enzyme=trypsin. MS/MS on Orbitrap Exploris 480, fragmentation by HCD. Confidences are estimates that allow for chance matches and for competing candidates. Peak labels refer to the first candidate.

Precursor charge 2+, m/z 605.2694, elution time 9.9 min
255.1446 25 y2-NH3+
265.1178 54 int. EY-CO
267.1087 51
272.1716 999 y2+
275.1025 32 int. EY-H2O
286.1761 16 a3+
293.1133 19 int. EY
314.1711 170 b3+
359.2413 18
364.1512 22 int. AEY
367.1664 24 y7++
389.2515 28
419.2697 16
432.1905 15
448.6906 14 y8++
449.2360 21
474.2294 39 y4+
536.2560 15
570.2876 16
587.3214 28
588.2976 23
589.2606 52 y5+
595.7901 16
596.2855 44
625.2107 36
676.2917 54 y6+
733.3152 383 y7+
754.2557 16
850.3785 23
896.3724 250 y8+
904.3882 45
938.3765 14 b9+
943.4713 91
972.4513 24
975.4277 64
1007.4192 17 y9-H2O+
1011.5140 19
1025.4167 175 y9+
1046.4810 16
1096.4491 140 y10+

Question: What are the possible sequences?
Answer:
- IAEYGSDSDPR - 90%

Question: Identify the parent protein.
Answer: Serine protein kinase (BHS09_29135, A0AAE6G501), residues 274 to 284 (not unique: other genes encoding it, 1).

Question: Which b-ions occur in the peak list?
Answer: b3 and b9.